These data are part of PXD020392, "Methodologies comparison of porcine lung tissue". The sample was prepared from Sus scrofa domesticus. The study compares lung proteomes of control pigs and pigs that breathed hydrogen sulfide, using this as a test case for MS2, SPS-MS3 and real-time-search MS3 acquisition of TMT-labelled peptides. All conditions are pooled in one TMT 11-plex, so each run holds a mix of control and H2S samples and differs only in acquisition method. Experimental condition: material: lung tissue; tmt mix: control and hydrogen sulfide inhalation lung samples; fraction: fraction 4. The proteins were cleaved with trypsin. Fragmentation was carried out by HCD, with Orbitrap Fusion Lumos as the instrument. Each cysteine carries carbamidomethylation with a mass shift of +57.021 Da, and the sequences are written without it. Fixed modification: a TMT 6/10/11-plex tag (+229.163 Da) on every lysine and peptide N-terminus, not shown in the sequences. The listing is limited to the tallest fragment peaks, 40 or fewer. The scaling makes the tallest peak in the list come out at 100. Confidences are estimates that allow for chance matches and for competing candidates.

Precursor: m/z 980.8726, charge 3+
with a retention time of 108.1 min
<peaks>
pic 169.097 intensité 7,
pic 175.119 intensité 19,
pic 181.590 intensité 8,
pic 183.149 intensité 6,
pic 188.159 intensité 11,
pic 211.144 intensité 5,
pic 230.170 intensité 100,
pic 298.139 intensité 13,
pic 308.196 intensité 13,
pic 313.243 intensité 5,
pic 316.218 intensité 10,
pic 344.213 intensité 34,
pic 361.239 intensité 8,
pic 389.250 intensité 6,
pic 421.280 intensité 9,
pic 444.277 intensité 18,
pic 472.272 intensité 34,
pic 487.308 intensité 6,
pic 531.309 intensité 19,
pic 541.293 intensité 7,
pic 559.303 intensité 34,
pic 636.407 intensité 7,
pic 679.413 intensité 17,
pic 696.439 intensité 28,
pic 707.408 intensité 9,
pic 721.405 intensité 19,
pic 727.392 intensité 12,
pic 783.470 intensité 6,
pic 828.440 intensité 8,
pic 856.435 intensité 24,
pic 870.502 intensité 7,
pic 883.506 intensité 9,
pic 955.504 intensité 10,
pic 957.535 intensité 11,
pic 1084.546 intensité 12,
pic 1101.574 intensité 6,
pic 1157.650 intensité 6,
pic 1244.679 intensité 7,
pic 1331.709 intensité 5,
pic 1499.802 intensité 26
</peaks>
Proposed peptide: NQSPAEVEKPASSSLSSSPPLLTR (0.99)
Modified residues: only the fixed ones; Formula: C121[13C]8H216N32[15N]2O43; Error: -0.3 ppm; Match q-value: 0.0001
Annotation:
m/z 230.170: intact tag
m/z 559.303: b3
m/z 472.272: b2
m/z 344.213: b1
m/z 696.439: y6
m/z 1499.802: y15
m/z 856.435: b6
m/z 531.309: a3
m/z 721.405: b9++
m/z 175.119: y1
m/z 444.277: a2
m/z 679.413: y6-NH3
m/z 298.139: int PAE
m/z 308.196: int PPL
m/z 1084.546: b8
m/z 727.392: b5
m/z 957.535: y9
m/z 316.218: a1
m/z 955.504: b7
m/z 421.280: int PPLL
m/z 883.506: int PAEVEK
m/z 828.440: a6
m/z 169.097: int PA
m/z 1244.679: y12
m/z 541.293: b3-H2O
m/z 870.502: y8
m/z 1157.650: y11
m/z 487.308: int EK
m/z 783.470: y7
m/z 183.149: int PL-CO
m/z 389.250: y3
m/z 211.144: int PL
m/z 1331.709: y13